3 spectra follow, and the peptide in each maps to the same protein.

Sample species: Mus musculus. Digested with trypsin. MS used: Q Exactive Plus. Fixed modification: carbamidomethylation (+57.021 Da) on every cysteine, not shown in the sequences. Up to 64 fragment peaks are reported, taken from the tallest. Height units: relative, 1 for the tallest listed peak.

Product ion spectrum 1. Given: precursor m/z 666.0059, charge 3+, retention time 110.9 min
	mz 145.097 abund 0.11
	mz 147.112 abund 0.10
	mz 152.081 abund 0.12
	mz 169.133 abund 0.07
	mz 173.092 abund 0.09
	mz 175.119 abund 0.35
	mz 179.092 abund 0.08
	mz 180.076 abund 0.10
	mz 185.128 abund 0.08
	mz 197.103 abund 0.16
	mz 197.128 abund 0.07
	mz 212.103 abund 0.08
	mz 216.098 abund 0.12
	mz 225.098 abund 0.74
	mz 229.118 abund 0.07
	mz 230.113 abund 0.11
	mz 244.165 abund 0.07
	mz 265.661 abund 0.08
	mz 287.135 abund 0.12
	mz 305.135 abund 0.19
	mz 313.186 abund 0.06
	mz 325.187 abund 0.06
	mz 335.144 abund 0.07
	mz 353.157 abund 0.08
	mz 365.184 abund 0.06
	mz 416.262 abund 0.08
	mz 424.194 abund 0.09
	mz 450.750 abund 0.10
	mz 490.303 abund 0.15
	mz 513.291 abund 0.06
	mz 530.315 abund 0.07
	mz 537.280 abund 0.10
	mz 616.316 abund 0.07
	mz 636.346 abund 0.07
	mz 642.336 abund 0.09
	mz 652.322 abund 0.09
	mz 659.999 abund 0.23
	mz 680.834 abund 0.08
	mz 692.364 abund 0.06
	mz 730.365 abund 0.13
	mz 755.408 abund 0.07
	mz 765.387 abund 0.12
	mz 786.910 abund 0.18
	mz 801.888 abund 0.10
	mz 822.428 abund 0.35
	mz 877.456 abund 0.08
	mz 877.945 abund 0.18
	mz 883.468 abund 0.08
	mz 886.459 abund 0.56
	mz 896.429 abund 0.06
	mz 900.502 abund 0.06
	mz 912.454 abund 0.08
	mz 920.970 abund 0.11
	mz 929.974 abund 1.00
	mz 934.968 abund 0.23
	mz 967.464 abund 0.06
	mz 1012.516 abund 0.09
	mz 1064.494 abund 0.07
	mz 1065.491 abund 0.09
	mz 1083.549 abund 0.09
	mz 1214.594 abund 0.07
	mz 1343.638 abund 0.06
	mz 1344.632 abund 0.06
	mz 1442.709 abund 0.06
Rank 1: HSQALVEMAEQLEQARR (99%)
Marked peaks: y1 at 175.119 | int AL at 185.128 | a2 at 197.103 | int SQ at 216.098 | b2 at 225.098 | int VE at 229.118 | y4++ at 265.661 | int SQA at 287.135 | int QAL at 313.186 | b3-H2O at 335.144 | b3 at 353.157 | b4 at 424.194 | y7++ at 450.750 | y4-NH3 at 513.291 | y4 at 530.315 | b5 at 537.280 | y10++ at 616.316 | b6 at 636.346 | y5-NH3 at 642.336 | parent-H2O+++ at 659.999 | y11++ at 680.834 | y12++ at 730.365 | y6-NH3 at 755.408 | b7 at 765.387 | y13++ at 786.910 | y14++ at 822.428 | y15-H2O++ at 877.456 | y15-NH3++ at 877.945 | y7-NH3 at 883.468 | y15++ at 886.459 | b8 at 896.429 | y7 at 900.502 | y16-H2O++ at 920.970 | y16++ at 929.974 | b9 at 967.464 | y8-NH3 at 1012.516 | y9-NH3 at 1083.549 | y10-NH3 at 1214.594 | y11-NH3 at 1343.638 | y11-NH3 iso1 at 1344.632 | y12-NH3 at 1442.709

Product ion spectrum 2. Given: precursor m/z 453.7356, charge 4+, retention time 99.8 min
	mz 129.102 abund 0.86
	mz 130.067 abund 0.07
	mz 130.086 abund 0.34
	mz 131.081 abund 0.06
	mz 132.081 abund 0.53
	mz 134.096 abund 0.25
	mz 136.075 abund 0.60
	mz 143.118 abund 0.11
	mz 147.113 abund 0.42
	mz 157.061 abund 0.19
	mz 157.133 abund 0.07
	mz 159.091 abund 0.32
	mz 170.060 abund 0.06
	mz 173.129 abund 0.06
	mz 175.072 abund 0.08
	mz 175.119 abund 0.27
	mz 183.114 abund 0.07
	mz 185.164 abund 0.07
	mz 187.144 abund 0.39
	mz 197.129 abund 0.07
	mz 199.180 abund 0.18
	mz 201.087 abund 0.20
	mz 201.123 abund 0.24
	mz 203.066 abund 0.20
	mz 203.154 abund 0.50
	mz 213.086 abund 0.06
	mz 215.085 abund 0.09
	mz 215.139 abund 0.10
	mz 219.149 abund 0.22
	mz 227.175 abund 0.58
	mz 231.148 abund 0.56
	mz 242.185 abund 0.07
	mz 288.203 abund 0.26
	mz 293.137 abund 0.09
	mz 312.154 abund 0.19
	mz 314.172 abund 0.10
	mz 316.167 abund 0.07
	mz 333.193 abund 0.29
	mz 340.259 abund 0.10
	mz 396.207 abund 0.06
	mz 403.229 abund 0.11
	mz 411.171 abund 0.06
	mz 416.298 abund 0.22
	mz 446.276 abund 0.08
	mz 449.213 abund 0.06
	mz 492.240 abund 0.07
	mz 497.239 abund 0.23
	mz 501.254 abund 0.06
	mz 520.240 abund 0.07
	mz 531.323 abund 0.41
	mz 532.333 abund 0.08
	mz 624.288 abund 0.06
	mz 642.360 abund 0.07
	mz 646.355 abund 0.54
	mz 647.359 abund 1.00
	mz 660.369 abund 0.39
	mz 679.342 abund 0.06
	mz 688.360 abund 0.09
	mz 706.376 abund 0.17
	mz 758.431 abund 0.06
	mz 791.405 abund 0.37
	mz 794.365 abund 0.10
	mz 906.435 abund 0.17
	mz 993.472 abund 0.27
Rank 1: LKYEATISDMEDRLK (99%)
Marked peaks: y1-H2O at 129.102 | y1-NH3 at 130.086 | imm(Y) at 136.075 | y1 at 147.113 | b2 at 242.185 | y6++ at 396.207 | y3 at 416.298 | y8++ at 497.239 | y4 at 531.323 | y5-H2O at 642.360 | y5 at 660.369 | b6-H2O at 688.360 | b6 at 706.376 | y6 at 791.405 | y7 at 906.435 | y8 at 993.472

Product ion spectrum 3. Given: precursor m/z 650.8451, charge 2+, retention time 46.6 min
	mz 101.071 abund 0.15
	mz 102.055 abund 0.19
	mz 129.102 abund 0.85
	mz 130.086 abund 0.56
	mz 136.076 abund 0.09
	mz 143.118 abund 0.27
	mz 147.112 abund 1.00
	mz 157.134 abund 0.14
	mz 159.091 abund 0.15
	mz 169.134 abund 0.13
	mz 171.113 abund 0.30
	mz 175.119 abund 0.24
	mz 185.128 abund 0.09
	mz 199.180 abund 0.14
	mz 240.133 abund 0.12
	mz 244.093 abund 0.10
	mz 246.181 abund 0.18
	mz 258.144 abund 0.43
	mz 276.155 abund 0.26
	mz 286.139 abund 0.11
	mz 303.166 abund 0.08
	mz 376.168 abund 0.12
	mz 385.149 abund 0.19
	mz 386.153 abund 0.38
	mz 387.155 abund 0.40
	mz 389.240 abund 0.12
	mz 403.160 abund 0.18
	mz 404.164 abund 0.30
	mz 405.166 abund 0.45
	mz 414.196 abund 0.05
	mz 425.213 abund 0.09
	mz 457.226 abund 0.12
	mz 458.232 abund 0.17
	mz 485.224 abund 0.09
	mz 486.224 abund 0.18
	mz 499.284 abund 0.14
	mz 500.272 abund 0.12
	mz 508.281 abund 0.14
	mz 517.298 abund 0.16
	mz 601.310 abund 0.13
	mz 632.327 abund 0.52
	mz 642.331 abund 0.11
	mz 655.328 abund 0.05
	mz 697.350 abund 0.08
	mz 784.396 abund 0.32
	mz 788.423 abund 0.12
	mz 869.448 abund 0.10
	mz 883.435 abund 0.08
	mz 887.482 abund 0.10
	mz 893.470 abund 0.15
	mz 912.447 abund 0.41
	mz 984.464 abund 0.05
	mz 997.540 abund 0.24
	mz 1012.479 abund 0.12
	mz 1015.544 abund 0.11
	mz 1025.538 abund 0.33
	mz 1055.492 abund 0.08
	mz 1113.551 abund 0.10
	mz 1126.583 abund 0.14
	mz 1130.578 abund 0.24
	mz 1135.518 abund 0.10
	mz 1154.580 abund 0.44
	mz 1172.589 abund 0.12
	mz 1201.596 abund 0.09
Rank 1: VADQVRDQLEK (99%)
Marked peaks: imm(Q) at 101.071 | imm(E) at 102.055 | y1-H2O at 129.102 | y1-NH3 at 130.086 | a2 at 143.118 | y1 at 147.112 | b2 at 171.113 | int DQ at 244.093 | a3 at 258.144 | y2 at 276.155 | b3 at 286.139 | y3 at 389.240 | b4 at 414.196 | y4-H2O at 499.284 | y4-NH3 at 500.272 | y8++ at 508.281 | y4 at 517.298 | y10++ at 601.310 | y5 at 632.327 | parent-NH3++ at 642.331 | b7 at 784.396 | y6 at 788.423 | y7 at 887.482 | b8 at 912.447 | y8-H2O at 997.540 | y8 at 1015.544 | b9 at 1025.538 | y9-NH3 at 1113.551 | a10 at 1126.583 | y9 at 1130.578 | b10 at 1154.580 | y10 at 1201.596

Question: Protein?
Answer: Myosin-14 (Myh14, Q6URW6).